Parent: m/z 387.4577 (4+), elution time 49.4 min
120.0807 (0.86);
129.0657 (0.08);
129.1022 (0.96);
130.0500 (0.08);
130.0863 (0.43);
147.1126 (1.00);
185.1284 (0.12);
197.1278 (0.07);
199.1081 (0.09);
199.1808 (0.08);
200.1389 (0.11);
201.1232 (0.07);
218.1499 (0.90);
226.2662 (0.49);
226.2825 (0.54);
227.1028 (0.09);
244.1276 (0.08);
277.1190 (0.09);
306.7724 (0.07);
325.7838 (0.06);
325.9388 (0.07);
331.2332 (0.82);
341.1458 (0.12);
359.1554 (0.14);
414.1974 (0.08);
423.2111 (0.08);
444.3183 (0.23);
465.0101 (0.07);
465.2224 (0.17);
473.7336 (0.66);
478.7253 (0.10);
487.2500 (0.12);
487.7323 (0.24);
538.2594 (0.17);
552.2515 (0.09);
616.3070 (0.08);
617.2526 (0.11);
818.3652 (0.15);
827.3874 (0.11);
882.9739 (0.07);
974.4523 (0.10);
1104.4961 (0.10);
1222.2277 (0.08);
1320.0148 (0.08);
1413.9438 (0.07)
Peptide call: KDDKPEGGFEILAK (prob. 0.99)
PTMs: none
Mass error: -1.4 ppm
Cleavages seen: 9 of 13
Taxon: Chlamydomonas reinhardtii
Observed mass: 1545.802 Da
Stretches of unproven order: K1-D2, P5-G8
Fragment assignments: 120.0807 = Imm-F, 129.1022 = y1-H2O, 130.0863 = y1-NH3, 147.1126 = y1, 185.1284 = internal-LA, 200.1389 = y2-H2O, 201.1232 = y2-NH3, 218.1499 = y2, 227.1028 = b2-NH3, 244.1276 = b2, 277.1190 = internal-FE, 331.2332 = y3, 341.1458 = b3-H2O, 359.1554 = b3, 414.1974 = b8²⁺, 444.3183 = y4, 478.7253 = b9-H2O²⁺, 487.2500 = b4, 487.7323 = b9²⁺, 552.2515 = b10²⁺, 617.2526 = internal-PEGGFE, 827.3874 = b8, 974.4523 = b9

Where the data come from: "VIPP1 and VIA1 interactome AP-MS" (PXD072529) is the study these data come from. Species in the dataset: Synechocystis sp. PCC 6803 and Chlamydomonas reinhardtii. Experimental condition: extract: co-immunoprecipitation eluate, in-gel trypsin digest. Cleavage enzyme: trypsin. Fragment ions were generated by HCD.